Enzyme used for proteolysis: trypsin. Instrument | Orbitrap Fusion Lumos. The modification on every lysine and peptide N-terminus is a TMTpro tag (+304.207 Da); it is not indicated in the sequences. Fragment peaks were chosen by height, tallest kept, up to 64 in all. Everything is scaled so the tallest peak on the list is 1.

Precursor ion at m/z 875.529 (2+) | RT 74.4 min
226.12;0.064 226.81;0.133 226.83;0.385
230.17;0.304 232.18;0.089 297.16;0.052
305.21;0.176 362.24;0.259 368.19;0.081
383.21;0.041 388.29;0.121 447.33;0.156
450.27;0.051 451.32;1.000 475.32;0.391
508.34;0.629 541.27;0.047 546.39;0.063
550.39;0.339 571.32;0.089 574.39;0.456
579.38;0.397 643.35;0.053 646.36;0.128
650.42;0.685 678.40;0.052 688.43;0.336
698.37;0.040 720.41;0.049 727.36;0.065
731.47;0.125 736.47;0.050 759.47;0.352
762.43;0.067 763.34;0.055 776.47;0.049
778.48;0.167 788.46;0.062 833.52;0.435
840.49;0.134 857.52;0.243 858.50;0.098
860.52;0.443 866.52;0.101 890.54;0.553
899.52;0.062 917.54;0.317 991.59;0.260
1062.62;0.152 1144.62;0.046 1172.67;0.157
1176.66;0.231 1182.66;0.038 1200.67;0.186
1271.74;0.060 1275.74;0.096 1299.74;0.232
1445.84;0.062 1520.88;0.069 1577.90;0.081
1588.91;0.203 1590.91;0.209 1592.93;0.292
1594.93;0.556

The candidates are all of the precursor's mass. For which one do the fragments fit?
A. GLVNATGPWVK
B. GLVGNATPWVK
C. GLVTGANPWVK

Answer: A (GLVNATGPWVK).

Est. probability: 99%
Fragment annotation:
ion	m/z
cleaved tag	305.21
b1	362.24
a2	447.33
y1	451.32
b2	475.32
a3	546.39
y2	550.39
b3	574.39
b4	688.43
a5	731.47
y3	736.47
b5	759.47
y4	833.52
b6	860.52
parent-H2O(2+)	866.52
y5	890.54
b7-H2O	899.52
b7	917.54
y6	991.59
y7	1062.62
a9	1172.67
y8	1176.66
b9-H2O	1182.66
b9	1200.67
a10	1271.74
y9	1275.74
b10	1299.74